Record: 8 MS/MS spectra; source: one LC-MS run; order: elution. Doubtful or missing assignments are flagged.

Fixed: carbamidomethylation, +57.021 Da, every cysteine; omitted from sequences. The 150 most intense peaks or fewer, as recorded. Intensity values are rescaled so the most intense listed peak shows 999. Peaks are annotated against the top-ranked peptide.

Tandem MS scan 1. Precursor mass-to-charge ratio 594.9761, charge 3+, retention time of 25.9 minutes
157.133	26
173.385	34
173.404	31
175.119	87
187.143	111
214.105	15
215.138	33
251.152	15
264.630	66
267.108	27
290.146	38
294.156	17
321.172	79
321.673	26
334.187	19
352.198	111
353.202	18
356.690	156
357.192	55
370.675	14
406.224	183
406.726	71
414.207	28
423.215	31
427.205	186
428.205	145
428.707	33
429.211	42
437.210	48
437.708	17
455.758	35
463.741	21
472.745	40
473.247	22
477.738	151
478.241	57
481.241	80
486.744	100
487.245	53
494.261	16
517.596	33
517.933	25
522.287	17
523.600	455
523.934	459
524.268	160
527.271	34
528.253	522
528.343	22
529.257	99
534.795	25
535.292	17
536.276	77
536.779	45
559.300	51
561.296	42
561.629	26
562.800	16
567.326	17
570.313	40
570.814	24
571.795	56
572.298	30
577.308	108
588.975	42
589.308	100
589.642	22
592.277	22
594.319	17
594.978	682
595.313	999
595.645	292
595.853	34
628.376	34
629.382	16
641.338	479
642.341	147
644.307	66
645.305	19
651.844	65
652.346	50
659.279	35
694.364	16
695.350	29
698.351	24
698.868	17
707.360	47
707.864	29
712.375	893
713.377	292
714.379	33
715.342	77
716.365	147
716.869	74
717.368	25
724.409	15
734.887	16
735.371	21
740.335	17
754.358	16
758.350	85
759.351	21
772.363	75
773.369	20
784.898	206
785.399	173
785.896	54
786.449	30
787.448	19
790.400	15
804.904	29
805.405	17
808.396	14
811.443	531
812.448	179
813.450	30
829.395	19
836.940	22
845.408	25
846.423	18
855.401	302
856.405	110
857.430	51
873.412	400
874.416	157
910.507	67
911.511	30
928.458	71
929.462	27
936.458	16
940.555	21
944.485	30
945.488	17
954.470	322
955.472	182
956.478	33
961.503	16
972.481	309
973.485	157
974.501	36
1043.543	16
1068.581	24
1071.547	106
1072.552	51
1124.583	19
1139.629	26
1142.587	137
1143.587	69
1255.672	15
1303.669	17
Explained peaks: 595.313: parent 3+ iso1, 712.375: y6, 594.978: parent 3+, 811.443: y7, 528.253: y4, 641.338: y5, 523.934: y14 3+ iso1, 523.600: y14 3+, 873.412: b8, 954.470: b9-H2O, 972.481: b9, 855.401: b8-H2O, 595.645: parent 3+ iso2, 713.377: y6 iso1, 784.898: y14 2+, 427.205: y3, 406.224: y7 2+, 955.472: b9-H2O iso1, 812.448: y7 iso1, 785.399: y14 2+ iso1, 524.268: y14 3+ iso2, 973.485: b9 iso1, 874.416: b8 iso1, 356.690: y6 2+, 477.738: b9-H2O 2+, 716.365: y13 2+, 642.341: y5 iso1, 1142.587: b11, 352.198: b3, 187.143: a2, 856.405: b8-H2O iso1, 1071.547: b10, 589.308: parent-NH3 3+, 486.744: b9 2+, 529.257: y4 iso1, 175.119: y1, 481.241: b4, 321.172: y5 2+, 536.276: b10 2+, 715.342: b6, 772.363: b7, 716.869: y13 2+ iso1, 406.726: y7 2+ iso1, 1143.587: b11 iso1, 910.507: y8, 264.630: y4 2+, 644.307: b5, 651.844: y12 2+, 478.241: b9-H2O 2+ iso1, 571.795: b11 2+, 357.192: y6 2+ iso1, 785.896: y14 2+ iso2, 487.245: b9 2+ iso1, 1072.552: b10 iso1, 652.346: y12 2+ iso1, 437.210: b8 2+, 707.360: y13-H2O 2+, 536.779: b10 2+ iso1, 588.975: parent-H2O 3+, 561.296: y15 3+, 570.313: y11 2+, 290.146: y2, 455.758: y8 2+, 527.271: b10-H2O 2+, 215.138: b2, 956.478: b9-H2O iso2, 714.379: y6 iso2, 813.450: y7 iso2, 572.298: b11 2+ iso1, 911.511: y8 iso1, 944.485: a9, 707.864: y13-H2O 2+ iso1, 695.350: y6-NH3, 804.904: b15 2+, 267.108: internal HE, 561.629: y15 3+ iso1, 321.673: y5 2+ iso1, 1139.629: y11, 717.368: y13 2+ iso2, 534.795: y10 2+, 570.814: y11 2+ iso1, 1068.581: y10, 589.642: parent-NH3 3+ iso1, 773.369: b7 iso1, 334.187: b3-H2O, 1124.583: b11-H2O, 645.305: b5 iso1, 353.202: b3 iso1, 805.405: b15 2+ iso1, 535.292: y10 2+ iso1, 437.708: b8 2+ iso1, 945.488: a9 iso1, 754.358: b7-H2O, 694.364: y6-H2O, 1255.672: b12, 214.105: y3 2+, 251.152: internal LH
Peptide: TLHEYAGTVVAITHDR
Conf.: 99%

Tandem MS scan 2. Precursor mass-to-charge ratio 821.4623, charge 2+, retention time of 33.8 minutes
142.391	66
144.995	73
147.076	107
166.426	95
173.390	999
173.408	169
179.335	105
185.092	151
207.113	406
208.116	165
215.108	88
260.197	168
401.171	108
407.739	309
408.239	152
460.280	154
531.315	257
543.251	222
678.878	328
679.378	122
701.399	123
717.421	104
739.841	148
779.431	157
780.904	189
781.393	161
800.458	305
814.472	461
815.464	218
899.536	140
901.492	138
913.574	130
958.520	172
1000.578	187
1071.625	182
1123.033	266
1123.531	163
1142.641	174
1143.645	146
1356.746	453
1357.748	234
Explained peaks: 1356.746: y13, 678.878: y13 2+, 800.458: y7, 1357.748: y13 iso1, 1000.578: y9, 1071.625: y10, 899.536: y8, 701.399: y6, 679.378: y13 2+ iso1
Peptide: VSVPSTATVVINVAER
Conf.: 90%

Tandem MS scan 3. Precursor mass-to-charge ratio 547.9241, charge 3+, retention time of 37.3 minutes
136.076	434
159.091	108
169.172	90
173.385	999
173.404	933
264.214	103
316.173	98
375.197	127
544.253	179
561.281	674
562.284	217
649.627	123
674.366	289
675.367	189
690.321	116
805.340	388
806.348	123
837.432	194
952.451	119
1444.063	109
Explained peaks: 561.281: y4, 136.076: imm. Y, 805.340: b8, 674.366: y5, 562.284: y4 iso1, 837.432: y6, 675.367: y5 iso1, 544.253: y4-NH3, 375.197: y3, 806.348: b8 iso1, 952.451: y7, 690.321: b7, 159.091: imm. W
Peptide: FEGVDAADYLWNNK
Conf.: 90%

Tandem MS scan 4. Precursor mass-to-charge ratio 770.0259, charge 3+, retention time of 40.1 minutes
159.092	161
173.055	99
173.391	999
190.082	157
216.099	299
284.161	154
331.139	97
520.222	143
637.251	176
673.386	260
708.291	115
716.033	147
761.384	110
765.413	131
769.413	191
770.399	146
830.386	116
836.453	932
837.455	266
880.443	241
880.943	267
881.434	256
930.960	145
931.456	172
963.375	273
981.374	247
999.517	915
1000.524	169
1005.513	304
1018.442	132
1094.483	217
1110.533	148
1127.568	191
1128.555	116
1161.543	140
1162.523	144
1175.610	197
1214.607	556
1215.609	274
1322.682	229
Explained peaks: 836.453: y7, 999.517: y8, 1214.607: y10, 216.099: internal SQ, 1215.609: y10 iso1, 963.375: b10-H2O, 837.455: y7 iso1, 673.386: y6, 981.374: b10, 1094.483: b11, 1127.568: y9, 637.251: b6, 1000.524: y8 iso1, 1110.533: y9-NH3, 708.291: b7, 173.055: internal GD
Peptide: TDAGYEAGDTISQYYDNLIAK
Conf.: 90%

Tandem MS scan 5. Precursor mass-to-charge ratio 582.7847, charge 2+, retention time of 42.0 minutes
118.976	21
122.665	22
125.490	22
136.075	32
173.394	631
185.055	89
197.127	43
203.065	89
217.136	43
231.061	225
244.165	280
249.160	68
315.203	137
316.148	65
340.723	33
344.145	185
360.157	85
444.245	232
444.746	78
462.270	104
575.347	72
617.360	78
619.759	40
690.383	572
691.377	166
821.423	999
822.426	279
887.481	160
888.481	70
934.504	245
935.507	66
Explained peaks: 821.423: y7, 690.383: y6, 244.165: y2, 822.426: y7 iso1, 934.504: y8, 231.061: b2, 344.145: b3, 315.203: y3, 462.270: y4, 203.065: a2, 360.157: internal DIM, 935.507: y8 iso1, 316.148: a3
Peptide: DDIMDIFAPK
Conf.: 99%

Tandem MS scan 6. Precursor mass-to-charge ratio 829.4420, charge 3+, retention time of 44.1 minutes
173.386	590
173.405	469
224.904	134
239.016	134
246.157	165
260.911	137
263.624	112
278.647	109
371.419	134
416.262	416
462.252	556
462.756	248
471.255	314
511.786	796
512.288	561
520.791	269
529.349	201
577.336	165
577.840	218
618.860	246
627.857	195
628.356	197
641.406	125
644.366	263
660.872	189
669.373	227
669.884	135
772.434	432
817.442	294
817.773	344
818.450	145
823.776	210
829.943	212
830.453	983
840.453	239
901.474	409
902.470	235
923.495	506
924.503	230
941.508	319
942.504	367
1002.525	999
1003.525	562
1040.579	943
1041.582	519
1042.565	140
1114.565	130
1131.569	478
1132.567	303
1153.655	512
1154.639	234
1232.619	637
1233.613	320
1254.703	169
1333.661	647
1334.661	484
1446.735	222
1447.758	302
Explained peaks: 1002.525: y9, 1040.579: b10, 511.786: b10-H2O 2+, 1333.661: y12, 1232.619: y11, 1003.525: y9 iso1, 512.288: b10-H2O 2+ iso1, 462.252: b9-H2O 2+, 1041.582: b10 iso1, 1153.655: b11, 923.495: b9-H2O, 1334.661: y12 iso1, 1131.569: y10, 772.434: y7, 416.262: y4, 901.474: y8, 942.504: b9 iso1, 1233.613: y11 iso1, 941.508: b9, 471.255: b9 2+, 1132.567: y10 iso1, 520.791: b10 2+, 644.366: y6, 462.756: b9-H2O 2+ iso1, 618.860: b12-H2O 2+, 840.453: b8, 902.470: y8 iso1, 924.503: b9-H2O iso1, 669.373: b13-H2O 2+, 1446.735: y13, 577.840: b11 2+ iso1, 823.776: parent-NH3 3+, 529.349: y5, 628.356: b12 2+ iso1, 627.857: b12 2+, 1254.703: b12, 246.157: y2, 577.336: b11 2+
Peptide: RPSTVDALTVLTTETEQDLGLAR
Conf.: 99%

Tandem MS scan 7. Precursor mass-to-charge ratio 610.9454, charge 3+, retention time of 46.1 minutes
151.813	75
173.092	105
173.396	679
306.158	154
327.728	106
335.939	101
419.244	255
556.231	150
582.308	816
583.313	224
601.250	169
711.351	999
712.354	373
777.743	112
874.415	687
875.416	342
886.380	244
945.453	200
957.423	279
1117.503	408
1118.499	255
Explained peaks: 711.351: y5, 582.308: y4, 874.415: y6, 1117.503: y9, 712.354: y5 iso1, 875.416: y6 iso1, 957.423: b10, 419.244: y3, 1118.499: y9 iso1, 886.380: b9, 583.313: y4 iso1, 945.453: y7, 601.250: b6, 306.158: y2, 173.092: a2
Peptide: AEGDDLLGDAYEYLMR
Conf.: 99%

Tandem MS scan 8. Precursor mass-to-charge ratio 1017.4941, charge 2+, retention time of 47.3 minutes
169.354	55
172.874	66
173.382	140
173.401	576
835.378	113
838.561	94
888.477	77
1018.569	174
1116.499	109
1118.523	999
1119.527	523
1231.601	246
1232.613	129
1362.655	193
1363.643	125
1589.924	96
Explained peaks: 1118.523: y11, 1119.527: y11 iso1, 1231.601: y12, 1362.655: y13, 1232.613: y12 iso1, 835.378: y8
Peptide: LFFTYMLPSVGSWSAGDR
Conf.: 60%
Also possible: other (40%)

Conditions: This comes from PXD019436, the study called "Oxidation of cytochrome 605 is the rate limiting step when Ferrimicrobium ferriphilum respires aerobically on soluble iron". Material from Ferrimicrobium acidiphilum DSM 19497 was analysed. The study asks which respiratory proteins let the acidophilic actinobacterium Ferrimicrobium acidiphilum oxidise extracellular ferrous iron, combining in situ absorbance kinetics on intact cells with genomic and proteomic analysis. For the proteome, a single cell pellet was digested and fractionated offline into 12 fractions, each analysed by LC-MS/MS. Experimental condition: run type: fraction series; strain: DSM 19497; material: cells; fraction: basic reverse phase fraction 10. Protease for the digest: trypsin. MS2 spectra: HCD, acquired on Orbitrap Fusion.